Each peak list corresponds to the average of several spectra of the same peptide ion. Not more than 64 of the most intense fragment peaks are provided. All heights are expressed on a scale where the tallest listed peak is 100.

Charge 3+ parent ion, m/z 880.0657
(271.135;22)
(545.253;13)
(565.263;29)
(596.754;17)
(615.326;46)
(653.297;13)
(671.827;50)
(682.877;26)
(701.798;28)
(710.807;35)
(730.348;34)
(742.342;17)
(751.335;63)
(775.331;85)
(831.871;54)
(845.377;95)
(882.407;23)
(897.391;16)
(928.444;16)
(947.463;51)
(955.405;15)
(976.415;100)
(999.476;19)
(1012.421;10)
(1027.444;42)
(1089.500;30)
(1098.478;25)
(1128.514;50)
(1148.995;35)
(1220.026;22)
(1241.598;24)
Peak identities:
615.33,y5
730.35,y6
845.38,y7
976.42,y8
1089.50,y9
545.25,y9++
1149.00,y20++
1220.03,y22++
271.14,b3
596.75,b12++
653.30,b13++
710.81,b14++
775.33,b15++
831.87,b16++
897.39,b17++
1012.42,b19++
701.80,b14-H2O++
Candidate: AQAAPASHDEVDLDELMDDPELEK
Assignment confidence: high
Backbone bonds with an ion: 11 of 23

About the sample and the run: The sample was taken from Zea mays. Precursors were fragmented using CID.